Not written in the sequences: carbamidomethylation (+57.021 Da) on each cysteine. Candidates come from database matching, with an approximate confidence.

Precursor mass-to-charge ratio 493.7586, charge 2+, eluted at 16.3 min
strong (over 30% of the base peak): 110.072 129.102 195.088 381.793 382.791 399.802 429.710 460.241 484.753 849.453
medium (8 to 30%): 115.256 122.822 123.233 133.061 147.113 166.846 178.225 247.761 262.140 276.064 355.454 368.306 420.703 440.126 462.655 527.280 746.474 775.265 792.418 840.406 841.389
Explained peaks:
y1 +K	147.113
y2 +D	262.140
y4 +PT	460.241
y7 +GFK	792.418
y8 +G	849.453
b2 +HG	195.088
b5 +GFK	527.280
b8 +PTD	840.406
b8^2	420.703
y1-H2O	129.102
precursor-H2O^2	484.753
imm(H)	110.072
Interpretation: HGGFKPTDK (98%)
PTMs: none
Elemental formula: C44H67N13O13
Monoisotopic mass: 985.4981 Da
Bond coverage: 5 of 8
Stretches of unproven order: G3-K5, P6-T7

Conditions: Digestion: trypsin. Peptides were fragmented with HCD and the spectra were recorded on Orbitrap Fusion Lumos.